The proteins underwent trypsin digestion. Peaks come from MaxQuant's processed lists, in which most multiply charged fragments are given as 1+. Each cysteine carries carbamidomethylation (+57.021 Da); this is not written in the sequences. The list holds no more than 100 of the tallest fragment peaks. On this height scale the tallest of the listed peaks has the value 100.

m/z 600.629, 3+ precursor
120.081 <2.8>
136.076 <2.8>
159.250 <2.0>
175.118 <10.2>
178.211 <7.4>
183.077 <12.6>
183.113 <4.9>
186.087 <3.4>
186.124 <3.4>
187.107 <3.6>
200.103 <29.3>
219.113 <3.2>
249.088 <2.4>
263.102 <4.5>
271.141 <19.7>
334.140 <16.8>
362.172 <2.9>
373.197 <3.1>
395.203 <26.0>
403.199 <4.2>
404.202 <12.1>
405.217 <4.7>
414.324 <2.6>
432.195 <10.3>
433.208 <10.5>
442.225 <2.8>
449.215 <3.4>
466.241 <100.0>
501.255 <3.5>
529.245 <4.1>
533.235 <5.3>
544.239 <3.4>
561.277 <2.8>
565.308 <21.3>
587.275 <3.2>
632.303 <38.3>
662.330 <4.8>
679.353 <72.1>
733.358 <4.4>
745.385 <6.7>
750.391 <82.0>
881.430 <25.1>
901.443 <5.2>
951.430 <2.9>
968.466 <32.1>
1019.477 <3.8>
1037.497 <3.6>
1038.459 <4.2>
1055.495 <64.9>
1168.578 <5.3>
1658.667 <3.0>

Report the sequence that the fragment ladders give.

For the precursor at m/z 600.629 in charge state 3+, the neutral mass is 1798.865 Da.

y ions, from the C-terminus, starting at water plus a proton (19.018):
y1 175.118: +156.100 = R
y3 395.203: +220.085 = possibly G + Y (order not shown)
y4 466.241: +71.038 = A
y5 565.308: +99.067 = V
y6 679.353: +114.045 = N
y7 750.391: +71.038 = A
y8 881.430: +131.039 = M
y9 968.466: +87.036 = S
y10 1055.495: +87.029 = S
y11 1168.578: +113.083 = L/I
Step from the final y ion to the whole peptide (MH+): 631.29 = unidentified residues

b ions in order from the N-terminus, measured from a proton (1.007):
b2 200.103: +199.096 = possibly A + Q (order not shown)
b3 271.141: +71.038 = A
b5 533.235: +262.094 = possibly D + F, or M + M (order not shown)
b6 632.303: +99.068 = V
b7 745.385: +113.082 = L/I

The steps fix <gap 199.096>A<gap 262.094>VLSSMANVA<gap 220.085>R, where a mass stands for residues that they leave open. I and L are not distinguished.

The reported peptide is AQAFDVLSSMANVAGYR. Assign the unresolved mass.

AQ weighs 199.096, for the gap of 199.096.
FD weighs 262.095, for the gap of 262.094.
GY weighs 220.085, for the gap of 220.085.
Whole peptide: calculated 1798.867 Da, measured 1798.865.

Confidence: 0.99
Peak identities: 120.081 imm F; 136.076 imm Y; 175.118 y1; 183.077 b2-NH3; 186.087 AN internal; 200.103 b2; 219.113 AF internal; 263.102 FD internal; 271.141 b3; 334.140 AFD internal; 362.172 FDV internal; 395.203 y3; 433.208 AFDV internal; 449.215 y4-NH3; 466.241 y4; 533.235 b5; 565.308 y5; 632.303 b6; 662.330 y6-NH3; 679.353 y6; 733.358 y7-NH3; 745.385 b7; 750.391 y7; 881.430 y8; 901.443 b9-H2O; 951.430 y9-NH3; 968.466 y9; 1038.459 y10-NH3; 1055.495 y10; 1168.578 y11